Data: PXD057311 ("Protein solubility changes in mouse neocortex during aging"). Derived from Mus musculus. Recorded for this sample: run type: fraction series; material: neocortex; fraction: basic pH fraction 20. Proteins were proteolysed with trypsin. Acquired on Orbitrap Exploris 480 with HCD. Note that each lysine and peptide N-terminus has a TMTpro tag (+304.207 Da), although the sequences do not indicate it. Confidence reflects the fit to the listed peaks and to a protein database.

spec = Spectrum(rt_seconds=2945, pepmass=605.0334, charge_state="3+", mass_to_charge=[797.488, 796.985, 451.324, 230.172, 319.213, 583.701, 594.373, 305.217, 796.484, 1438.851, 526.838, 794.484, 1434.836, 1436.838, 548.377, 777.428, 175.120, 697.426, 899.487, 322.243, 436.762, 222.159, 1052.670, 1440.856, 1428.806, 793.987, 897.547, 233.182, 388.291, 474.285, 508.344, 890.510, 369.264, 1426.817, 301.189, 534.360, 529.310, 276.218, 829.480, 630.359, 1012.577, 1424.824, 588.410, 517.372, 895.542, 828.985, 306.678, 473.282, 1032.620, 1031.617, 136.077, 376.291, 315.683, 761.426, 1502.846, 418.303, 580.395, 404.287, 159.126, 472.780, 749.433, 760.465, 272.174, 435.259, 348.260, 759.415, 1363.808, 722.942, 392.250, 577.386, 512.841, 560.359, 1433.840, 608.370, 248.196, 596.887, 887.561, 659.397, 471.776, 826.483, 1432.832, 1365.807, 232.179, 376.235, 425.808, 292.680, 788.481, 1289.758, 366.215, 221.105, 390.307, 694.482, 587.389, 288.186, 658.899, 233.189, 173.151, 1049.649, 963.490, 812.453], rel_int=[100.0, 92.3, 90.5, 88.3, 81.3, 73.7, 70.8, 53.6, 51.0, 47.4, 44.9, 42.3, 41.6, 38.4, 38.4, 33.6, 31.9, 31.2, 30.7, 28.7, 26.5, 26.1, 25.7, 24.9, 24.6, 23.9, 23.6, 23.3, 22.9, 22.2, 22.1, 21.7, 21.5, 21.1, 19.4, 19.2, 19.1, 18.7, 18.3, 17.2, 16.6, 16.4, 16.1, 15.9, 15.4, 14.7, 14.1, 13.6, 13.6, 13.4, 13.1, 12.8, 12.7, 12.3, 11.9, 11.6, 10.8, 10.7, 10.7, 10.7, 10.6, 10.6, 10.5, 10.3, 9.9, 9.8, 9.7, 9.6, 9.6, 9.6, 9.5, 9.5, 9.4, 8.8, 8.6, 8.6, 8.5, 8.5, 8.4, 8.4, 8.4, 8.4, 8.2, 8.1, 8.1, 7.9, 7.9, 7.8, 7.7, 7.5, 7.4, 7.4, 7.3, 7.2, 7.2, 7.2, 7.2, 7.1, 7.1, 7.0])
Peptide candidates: {"KISDYM[Oxidation]K": "90%"}
Elemental formula: C63[13C]21H140N12[15N]6O22S
Precursor mass error: +8.1 ppm
Bonds covered: 5 of 6
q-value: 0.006
Interpreted peaks: {"451.324": "y1", "761.426": "y3", "963.490": "y5", "369.264": "b1^2+", "425.808": "b2^2+", "1052.670": "b4", "526.838": "b4^2+", "608.370": "b5^2+", "534.360": "y2-CH4SO", "697.426": "y3-CH4SO", "812.453": "y4-CH4SO", "899.487": "y5-CH4SO", "1012.577": "y6-CH4SO", "583.701": "parent-CH4SO^3+", "136.077": "imm Y", "305.217": "whole tag"}